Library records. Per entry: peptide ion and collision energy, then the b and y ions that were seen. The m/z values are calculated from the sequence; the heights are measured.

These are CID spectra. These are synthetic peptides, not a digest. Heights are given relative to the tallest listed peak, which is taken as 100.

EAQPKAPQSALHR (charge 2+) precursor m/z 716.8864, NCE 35
[312.18 5] y2
[329.15 5] b3
[425.26 4] y3
[426.20 1] b4
[440.24 2] y8²⁺
[496.30 5] y4
[552.82 93] y10²⁺
[554.29 10] b5
[583.33 5] y5
[616.85 4] y11²⁺
[625.33 20] b6
[629.83 2] b12²⁺
[652.37 24] y12²⁺
[711.39 1] y6
[808.44 100] y7
[879.48 45] y8
[1007.57 6] y9
[1008.51 4] b10
[1104.63 49] y10
[1258.65 5] b12

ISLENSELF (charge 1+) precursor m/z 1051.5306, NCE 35
[408.21 1] y3
[443.25 6] b4
[495.24 8] y4
[557.29 14] b5
[609.29 20] y5
[644.33 8] b6
[738.33 62] y6
[773.37 58] b7
[851.41 62] y7
[886.45 100] b8
[938.45 2] y8

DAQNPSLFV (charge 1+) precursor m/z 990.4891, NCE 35
[378.24 1] y3
[429.17 2] b4
[526.23 4] b5
[562.32 60] y5
[613.26 9] b6
[676.37 17] y6
[726.34 94] b7
[804.43 5] y7
[873.41 100] b8
[875.46 2] y8

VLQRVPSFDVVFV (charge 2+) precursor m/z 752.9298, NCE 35
[265.15 15] y2
[341.22 1] b3
[364.22 3] y3
[497.32 3] b4
[521.79 3] b9²⁺
[571.32 34] b10²⁺
[578.32 2] y5
[596.39 23] b5
[620.86 59] b11²⁺
[646.85 7] y11²⁺
[693.44 3] b6
[694.39 100] b12²⁺
[703.40 34] y12²⁺
[725.39 9] y6
[780.47 1] b7
[909.47 17] y8
[927.54 5] b8
[1008.54 3] y9
[1042.57 2] b9
[1141.64 16] b10
[1240.70 41] b11

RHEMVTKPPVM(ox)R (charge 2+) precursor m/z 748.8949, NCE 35
[294.17 39] b2
[423.21 22] b3
[441.73 11] b7²⁺
[537.79 17] y9²⁺
[538.79 11] b9²⁺
[554.25 6] b4
[588.32 44] b10²⁺
[602.31 11] y10²⁺
[615.33 50] y5
[653.32 61] b5
[661.84 17] b11²⁺
[670.84 100] y11²⁺
[754.37 22] b6
[844.47 11] y7
[882.46 100] b7
[979.51 11] b8
[1074.58 33] y9
[1203.62 17] y10
[1322.67 22] b11
[1340.68 39] y11

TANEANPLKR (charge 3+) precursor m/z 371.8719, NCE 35
[173.09 11] b2
[314.20 2] y5²⁺
[349.72 6] y6²⁺
[414.24 4] y7²⁺
[471.26 100] y8²⁺
[506.78 7] y9²⁺